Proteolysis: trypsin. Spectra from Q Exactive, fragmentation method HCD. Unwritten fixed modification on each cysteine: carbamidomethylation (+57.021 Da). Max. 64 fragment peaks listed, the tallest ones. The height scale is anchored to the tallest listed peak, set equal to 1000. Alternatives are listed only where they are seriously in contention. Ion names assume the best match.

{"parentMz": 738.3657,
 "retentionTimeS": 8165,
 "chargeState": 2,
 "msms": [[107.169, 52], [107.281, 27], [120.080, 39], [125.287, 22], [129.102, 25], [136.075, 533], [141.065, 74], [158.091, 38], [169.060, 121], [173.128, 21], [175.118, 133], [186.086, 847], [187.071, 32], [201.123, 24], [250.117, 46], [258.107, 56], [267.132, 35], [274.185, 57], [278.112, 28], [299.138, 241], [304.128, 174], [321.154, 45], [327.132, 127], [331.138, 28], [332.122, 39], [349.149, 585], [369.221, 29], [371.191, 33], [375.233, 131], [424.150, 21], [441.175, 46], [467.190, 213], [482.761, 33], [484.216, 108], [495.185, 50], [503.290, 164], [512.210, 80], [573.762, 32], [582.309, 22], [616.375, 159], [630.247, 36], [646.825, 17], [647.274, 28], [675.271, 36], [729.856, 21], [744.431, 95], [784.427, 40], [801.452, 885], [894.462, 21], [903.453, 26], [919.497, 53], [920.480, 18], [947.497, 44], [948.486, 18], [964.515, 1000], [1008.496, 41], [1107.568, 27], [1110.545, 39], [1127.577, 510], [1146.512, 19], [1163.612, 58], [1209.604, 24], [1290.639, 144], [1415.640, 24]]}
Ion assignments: y1 +R 175.118, y2 +V 274.185, y3 +T 375.233, y4 +Q 503.290, y5 +L 616.375, y6 +Q 744.431, y7 +G 801.452, y8 +Y 964.515, y8^2 482.761, y9 +Y 1127.577, y10 +Y 1290.639, b2 +AN 186.086, b3 +Y 349.149, b4 +Y 512.210, b5 +Y 675.271, y7-NH3 784.427, y9-NH3 1110.545, b2-NH3 169.060, b3-H2O 331.138, b3-NH3 332.122, b4-NH3 495.185, a2 158.091, a3 321.154, a4 484.216, a5 647.274, parent-NH3^2 729.856, TV-CO internal 173.128, TV internal 201.123, NY-CO internal 250.117, NY internal 278.112, YY-CO internal 299.138, YY internal 327.132, NYY internal 441.175, imm. Y 136.075
Top hit: ANYYYGQLQTVR
Confidence: secure
Runners-up: none
Mods: none | Formula: C67H98N18O20 | Mass error: -2.5 ppm | Share of listed intensity explained: 83% | Cleavages seen: 10 of 11 | Measured neutral mass: 1474.717 Da | Residues the ladder does not order: A1-N2